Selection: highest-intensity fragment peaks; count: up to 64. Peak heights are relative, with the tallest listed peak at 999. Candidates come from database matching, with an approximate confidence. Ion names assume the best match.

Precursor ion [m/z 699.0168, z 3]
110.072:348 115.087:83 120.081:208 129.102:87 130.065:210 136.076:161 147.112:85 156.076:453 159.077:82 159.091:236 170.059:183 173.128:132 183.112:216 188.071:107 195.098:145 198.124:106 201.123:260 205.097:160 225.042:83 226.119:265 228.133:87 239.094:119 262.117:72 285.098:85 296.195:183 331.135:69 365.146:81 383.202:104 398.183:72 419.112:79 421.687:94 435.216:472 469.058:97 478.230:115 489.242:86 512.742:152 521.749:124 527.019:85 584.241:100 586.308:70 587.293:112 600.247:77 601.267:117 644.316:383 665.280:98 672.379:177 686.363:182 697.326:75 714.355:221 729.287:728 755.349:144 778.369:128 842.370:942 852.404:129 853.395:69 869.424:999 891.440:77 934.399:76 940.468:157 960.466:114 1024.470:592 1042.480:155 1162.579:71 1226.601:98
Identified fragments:
m/z 156.08: y1
m/z 383.20: y3
m/z 587.29: y5
m/z 644.32: y6
m/z 869.42: y8
m/z 435.22: y8^2
m/z 940.47: y9
m/z 285.10: b2
m/z 398.18: b3
m/z 600.25: b5
m/z 729.29: b6
m/z 365.15: b6^2
m/z 842.37: b7
m/z 421.69: b7^2
m/z 478.23: b8^2
m/z 1042.48: b9
m/z 521.75: b9^2
m/z 1226.60: b11
m/z 755.35: y7-17
m/z 852.40: y8-17
m/z 778.37: b7-64
m/z 1024.47: b9-18
m/z 512.74: b9-18^2
m/z 173.13: int. LS-28
m/z 183.11: int. LS-18
m/z 198.12: int. PQ-28
m/z 201.12: int. LS
m/z 205.10: int. GF
m/z 226.12: int. PQ
m/z 228.13: int. NL
m/z 262.12: int. FN
m/z 601.27: int. PQGGFN
m/z 110.07: imm(H)
m/z 120.08: imm(F)
Ranking:
  HM(ox)LSDEILSLAPQGGFNLH, 95%
Theoretical neutral mass: 2094.0204 Da
Explained intensity: 70%
Bond coverage: 13 of 18
Measured neutral mass: 2094.029 Da

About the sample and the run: Proteolysis was carried out with trypsin. Measured on Q Exactive (HCD).